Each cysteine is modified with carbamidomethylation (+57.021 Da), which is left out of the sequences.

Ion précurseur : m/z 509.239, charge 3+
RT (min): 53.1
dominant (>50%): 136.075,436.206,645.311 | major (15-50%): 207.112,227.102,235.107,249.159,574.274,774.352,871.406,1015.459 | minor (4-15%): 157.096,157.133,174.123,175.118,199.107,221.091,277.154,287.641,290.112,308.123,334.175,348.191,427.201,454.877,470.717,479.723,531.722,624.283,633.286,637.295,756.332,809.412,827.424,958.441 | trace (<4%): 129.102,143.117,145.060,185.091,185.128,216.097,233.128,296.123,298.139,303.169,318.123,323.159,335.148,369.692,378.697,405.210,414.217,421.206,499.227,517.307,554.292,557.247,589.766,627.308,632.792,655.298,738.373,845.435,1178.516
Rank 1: YALYGSPEAGT(-18.01)VCR
Posterior probability: 85%
Alternatives: n/a
Calculated monoisotopic mass: 1524.7031 Da
Bond coverage: 10 of 13
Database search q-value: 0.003
Organism: Nitrososphaera viennensis
Observed mass: 1524.695 Da
Fragment assignments: [(136.075, "imm. Y"), (145.060, "int GS"), (157.096, "int SP-CO"), (157.133, "int AL-CO"), (175.118, "y_1"), (185.091, "int SP"), (185.128, "int AL"), (199.107, "int PE-CO"), (207.112, "a_2"), (221.091, "int YG"), (227.102, "int PE"), (235.107, "b_2"), (249.159, "int LY-CO"), (277.154, "int LY"), (287.641, "y_5++"), (290.112, "int YGS-H2O"), (298.139, "int PEA"), (308.123, "int YGS"), (318.123, "y_2-NH3"), (323.159, "y_6++"), (334.175, "int LYG"), (335.148, "y_2"), (348.191, "b_3"), (405.210, "int ALYG"), (421.206, "int LYGS"), (427.201, "y_8-H2O++"), (436.206, "y_8++"), (470.717, "y_9-H2O++"), (479.723, "y_9++"), (499.227, "y_10-H2O++"), (557.247, "y_5-NH3"), (574.274, "y_5"), (589.766, "y_11++"), (637.295, "b_6-H2O"), (645.311, "y_6"), (774.352, "y_7"), (871.406, "y_8"), (958.441, "y_9"), (1015.459, "y_10"), (1178.516, "y_11")]

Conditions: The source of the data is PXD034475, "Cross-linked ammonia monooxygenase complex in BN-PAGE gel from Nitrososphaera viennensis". The biological material was derived from Nitrososphaera viennensis EN76. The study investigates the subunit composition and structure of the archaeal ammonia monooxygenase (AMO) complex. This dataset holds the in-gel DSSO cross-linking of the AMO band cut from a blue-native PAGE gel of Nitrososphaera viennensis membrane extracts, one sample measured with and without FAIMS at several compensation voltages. Recorded for this sample: strain: EN76; material: membrane protein complex (ammonia monooxygenase band); treatment: DSSO cross-linking; medium: freshwater medium with ammonium chloride and pyruvate, continuous culture; extract: DDM membrane extract, BN-PAGE band 7. For digestion, trypsin was used. The peptide ions were fragmented by HCD; the mass spectrometer was Q Exactive HF.